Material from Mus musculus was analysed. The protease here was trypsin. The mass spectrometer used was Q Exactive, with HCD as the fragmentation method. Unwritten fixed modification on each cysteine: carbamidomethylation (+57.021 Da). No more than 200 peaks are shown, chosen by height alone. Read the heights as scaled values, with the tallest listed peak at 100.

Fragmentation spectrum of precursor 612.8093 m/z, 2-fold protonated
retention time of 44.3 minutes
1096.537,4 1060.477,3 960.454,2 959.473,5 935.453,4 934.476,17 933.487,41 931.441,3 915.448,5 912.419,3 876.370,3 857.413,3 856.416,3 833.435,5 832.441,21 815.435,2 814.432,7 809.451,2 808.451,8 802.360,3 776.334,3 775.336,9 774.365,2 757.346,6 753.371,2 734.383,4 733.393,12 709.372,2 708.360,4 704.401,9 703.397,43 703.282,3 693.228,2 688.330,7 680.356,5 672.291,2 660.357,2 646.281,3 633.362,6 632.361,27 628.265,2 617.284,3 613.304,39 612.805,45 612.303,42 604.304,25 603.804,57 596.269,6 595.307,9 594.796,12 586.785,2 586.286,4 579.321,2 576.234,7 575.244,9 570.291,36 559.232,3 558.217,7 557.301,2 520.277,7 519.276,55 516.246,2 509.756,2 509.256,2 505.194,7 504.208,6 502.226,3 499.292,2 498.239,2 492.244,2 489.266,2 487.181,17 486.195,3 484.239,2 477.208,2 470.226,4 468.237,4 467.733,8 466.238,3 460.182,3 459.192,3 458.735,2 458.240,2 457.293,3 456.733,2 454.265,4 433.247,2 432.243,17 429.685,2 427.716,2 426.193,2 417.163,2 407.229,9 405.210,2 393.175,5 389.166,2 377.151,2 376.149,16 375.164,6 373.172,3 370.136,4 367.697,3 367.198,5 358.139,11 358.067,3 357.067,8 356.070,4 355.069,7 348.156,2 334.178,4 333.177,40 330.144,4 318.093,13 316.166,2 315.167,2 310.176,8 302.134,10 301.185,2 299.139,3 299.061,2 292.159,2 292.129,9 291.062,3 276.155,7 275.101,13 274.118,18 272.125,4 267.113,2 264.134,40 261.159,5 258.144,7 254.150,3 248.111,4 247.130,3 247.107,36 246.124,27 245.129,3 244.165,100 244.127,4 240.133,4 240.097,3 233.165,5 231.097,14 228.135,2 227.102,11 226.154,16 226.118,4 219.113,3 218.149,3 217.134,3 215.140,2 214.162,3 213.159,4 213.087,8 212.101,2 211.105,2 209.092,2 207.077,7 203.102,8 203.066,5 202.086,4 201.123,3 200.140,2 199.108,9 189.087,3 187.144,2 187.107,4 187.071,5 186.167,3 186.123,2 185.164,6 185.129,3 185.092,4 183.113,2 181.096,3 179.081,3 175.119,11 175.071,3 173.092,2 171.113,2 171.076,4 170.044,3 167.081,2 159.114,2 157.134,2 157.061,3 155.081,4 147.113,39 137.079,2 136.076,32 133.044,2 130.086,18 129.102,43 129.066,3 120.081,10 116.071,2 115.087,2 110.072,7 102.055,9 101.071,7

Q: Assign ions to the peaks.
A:
147.113,y1 +K
276.155,y2 +E
333.177,y3 +G
432.243,y4 +V
519.276,y5 +S
632.361,y6 +I
703.397,y7 +A
832.441,y8 +E
933.487,y9 +T
292.129,b2 +QY
393.175,b3 +T
129.102,y1-H2O
130.086,y1-NH3
258.144,y2-H2O
315.167,y3-H2O
814.432,y8-H2O
458.240,y9-H2O++
458.735,y9-NH3++
274.118,b2-H2O
275.101,b2-NH3
375.164,b3-H2O
376.149,b3-NH3
504.208,b4-H2O
505.194,b4-NH3
575.244,b5-H2O
576.234,b5-NH3
688.330,b6-H2O
101.071,a1
264.134,a2
603.804,p-H2O++
612.805,p++
157.134,internal-AI-CO
159.114,internal-SV-CO
183.113,internal-IS-H2O
185.129,internal-AI
187.071,internal-GE
187.107,internal-SV
201.123,internal-IS
203.102,internal-TE-CO
213.087,internal-TE-H2O
226.118,internal-SVG-H2O
231.097,internal-TE
244.127,internal-SVG
302.134,internal-TEA
373.172,internal-SVGE
102.055,imm. E
136.076,imm. Y
137.079,imm. Y 13C
334.178,y3 13C
377.151,b3-NH3 13C
433.247,y4 13C
520.277,y5 13C
604.304,p-H2O++ 13C
613.304,p++ 13C
633.362,y6 13C
704.401,y7 13C
815.435,y8-H2O 13C

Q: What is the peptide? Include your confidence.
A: QYTEAISVGEK
Match probability: 0.99

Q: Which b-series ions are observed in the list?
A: b2 and b3.

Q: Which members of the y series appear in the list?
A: y1, y2, y3, y4, y5, y6, y7, y8 and y9.